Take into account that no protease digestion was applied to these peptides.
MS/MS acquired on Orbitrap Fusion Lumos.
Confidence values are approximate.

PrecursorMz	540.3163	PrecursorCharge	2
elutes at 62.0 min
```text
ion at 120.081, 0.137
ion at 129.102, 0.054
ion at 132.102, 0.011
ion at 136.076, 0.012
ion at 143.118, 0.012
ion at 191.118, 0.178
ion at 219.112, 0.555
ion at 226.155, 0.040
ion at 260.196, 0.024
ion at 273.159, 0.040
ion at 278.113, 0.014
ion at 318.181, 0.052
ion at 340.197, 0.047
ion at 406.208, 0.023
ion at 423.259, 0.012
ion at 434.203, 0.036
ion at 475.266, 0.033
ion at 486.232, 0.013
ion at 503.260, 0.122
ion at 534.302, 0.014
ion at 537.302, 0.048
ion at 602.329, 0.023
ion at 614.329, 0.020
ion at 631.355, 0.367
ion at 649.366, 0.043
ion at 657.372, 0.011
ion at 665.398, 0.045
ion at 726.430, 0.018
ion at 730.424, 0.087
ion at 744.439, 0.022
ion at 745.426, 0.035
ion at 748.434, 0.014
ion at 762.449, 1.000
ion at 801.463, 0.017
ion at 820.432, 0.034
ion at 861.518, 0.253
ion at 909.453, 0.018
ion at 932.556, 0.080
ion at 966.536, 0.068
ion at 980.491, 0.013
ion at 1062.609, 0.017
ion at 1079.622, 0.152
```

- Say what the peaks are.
  132.102 y(1) +L | 260.196 y(2) +K | 423.259 y(3) +Y | 537.302 y(4) +N | 665.398 y(5) +K | 762.449 y(6) +P | 861.518 y(7) +V | 932.556 y(8) +A | 219.112 b(2) +FA | 318.181 b(3) +V | 657.372 b(6) +PKN | 820.432 b(7) +Y | 745.426 y(6)-NH3 | 191.118 a(2) | 1079.622 precursor | 226.155 PK internal | 278.113 NY internal | 340.197 PKN internal | 406.208 KNY internal | 503.260 PKNY internal | 534.302 KNYK internal | 631.355 PKNYK internal | 120.081 imm(F) | 136.076 imm(Y)

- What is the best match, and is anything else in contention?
  FAVPKNYKL
Estimated confidence: confident, 99%

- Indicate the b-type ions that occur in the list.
  b2, b3, b6 and b7.

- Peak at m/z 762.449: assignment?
  That peak, m/z 762.449, is y(6): the last 6 residues (PKNYKL), charge 1+.

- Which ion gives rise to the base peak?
  The ion y(6) gives the peak at m/z 762.449; it corresponds to the last 6 residues (PKNYKL), charge 1+.

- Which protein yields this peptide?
  Cleavage and polyadenylation specificity factor subunit 5 (NUDT21, O43809), residues 185 to 193.